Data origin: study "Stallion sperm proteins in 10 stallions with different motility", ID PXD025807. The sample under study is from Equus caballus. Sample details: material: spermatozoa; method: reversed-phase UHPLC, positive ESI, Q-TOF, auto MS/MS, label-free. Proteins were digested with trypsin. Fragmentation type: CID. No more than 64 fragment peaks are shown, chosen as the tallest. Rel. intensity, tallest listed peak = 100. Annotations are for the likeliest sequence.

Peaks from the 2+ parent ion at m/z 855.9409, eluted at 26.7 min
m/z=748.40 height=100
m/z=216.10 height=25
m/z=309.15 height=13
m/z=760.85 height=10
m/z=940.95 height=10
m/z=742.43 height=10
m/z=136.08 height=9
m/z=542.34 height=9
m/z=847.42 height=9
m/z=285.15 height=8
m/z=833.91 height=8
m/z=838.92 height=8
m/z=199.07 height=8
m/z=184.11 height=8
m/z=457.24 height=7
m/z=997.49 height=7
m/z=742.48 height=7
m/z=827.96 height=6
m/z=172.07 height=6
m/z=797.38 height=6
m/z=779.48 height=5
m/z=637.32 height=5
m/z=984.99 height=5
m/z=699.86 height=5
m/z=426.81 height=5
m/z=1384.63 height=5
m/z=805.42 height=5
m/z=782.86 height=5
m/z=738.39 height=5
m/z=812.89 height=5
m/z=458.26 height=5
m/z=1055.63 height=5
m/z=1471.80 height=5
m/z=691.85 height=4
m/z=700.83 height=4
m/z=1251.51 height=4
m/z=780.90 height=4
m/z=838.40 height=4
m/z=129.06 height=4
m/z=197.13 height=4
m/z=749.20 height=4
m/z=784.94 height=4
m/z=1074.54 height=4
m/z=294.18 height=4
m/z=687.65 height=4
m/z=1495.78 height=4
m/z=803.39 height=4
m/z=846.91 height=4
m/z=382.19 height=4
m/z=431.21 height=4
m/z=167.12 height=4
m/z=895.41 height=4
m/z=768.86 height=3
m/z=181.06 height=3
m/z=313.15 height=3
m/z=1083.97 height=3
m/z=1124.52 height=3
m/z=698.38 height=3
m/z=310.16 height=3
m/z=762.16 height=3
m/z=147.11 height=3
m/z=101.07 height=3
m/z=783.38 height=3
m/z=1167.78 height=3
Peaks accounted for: 101.07 -> immonium Q, 136.08 -> immonium Y, 147.11 -> y1, 199.07 -> b2-NH3, 216.10 -> b2, 285.15 -> a3, 294.18 -> y2, 309.15 -> int(NPP), 313.15 -> b3, 457.24 -> y3, 637.32 -> b6, 698.38 -> y6, 699.86 -> y12²⁺, 738.39 -> b7, 748.40 -> y13²⁺, 805.42 -> y14²⁺, 847.42 -> prec-NH3²⁺, 1074.54 -> y9, 1495.78 -> y13
Peptide call: TNPPNITQFAAVYFK (prob. 99%)
Modified residues: none; Elemental formula: C81H119N19O22; Error: -6.1 ppm; Matched intensity: 50%; Cleavages seen: 9 of 14; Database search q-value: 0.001; Protein match: Calcium-binding tyrosine phosphorylation-regulated protein (CABYR, A0A3Q2H8I8); Protein's organism: Equus caballus; Observed mass: 1709.867 Da